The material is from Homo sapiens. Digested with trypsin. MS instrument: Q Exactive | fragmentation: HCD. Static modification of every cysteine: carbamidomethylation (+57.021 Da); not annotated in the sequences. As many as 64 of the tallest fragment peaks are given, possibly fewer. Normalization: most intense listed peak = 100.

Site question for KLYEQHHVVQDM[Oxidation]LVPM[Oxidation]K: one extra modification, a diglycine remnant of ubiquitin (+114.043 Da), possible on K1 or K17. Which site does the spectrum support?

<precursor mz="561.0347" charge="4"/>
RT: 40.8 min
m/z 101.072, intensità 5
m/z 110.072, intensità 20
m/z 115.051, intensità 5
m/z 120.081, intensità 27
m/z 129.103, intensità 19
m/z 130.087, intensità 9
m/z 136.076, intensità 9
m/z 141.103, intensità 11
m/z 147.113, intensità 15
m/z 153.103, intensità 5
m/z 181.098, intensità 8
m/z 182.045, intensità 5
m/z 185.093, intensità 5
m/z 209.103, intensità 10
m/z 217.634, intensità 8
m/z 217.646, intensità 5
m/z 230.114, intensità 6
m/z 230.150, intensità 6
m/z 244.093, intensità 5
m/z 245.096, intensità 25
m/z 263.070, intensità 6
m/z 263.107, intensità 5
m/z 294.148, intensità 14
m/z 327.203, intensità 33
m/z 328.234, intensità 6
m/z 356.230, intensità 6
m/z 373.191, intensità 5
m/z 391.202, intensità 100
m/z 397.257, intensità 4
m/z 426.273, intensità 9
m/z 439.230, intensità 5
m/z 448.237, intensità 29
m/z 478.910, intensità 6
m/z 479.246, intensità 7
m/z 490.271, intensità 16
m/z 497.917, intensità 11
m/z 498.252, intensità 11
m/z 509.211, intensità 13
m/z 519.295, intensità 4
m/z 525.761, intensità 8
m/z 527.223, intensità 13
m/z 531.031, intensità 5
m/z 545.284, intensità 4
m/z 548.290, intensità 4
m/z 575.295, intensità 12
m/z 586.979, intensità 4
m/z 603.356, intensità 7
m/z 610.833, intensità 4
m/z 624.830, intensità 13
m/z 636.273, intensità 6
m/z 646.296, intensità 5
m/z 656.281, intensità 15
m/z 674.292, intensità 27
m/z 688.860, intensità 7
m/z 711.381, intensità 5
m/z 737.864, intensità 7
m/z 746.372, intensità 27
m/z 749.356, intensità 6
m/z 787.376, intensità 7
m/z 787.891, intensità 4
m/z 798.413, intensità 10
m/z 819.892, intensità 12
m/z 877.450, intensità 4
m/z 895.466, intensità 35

Site = K1; peptide = K[GG]LYEQHHVVQDM[Oxidation]LVPM[Oxidation]K. Placement on K1 fits y1 at 147.113, y4 at 490.271 and b11^2 at 746.372; placement on K17 does not.

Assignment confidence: 99%
Identified fragments:
147.113: y1
294.148: y2
391.202: y3
490.271: y4
603.356: y5
356.230: b2
519.295: b3
525.761: b7^2
575.295: b8^2
624.830: b9^2
688.860: b10^2
746.372: b11^2
497.917: b11^3
819.892: b12^2
129.103: y1-H2O
130.087: y1-NH3
230.150: y2-CH4SO
327.203: y3-CH4SO
373.191: y3-H2O
426.273: y4-CH4SO
737.864: b11-NH3^2
328.234: a2
244.093: int. QD
245.096: int. PM[Oxidation]
263.070: int. DM[Oxidation]
101.072: Imm-Q
110.072: Imm-H
136.076: Imm-Y
498.252: b11^3 iso1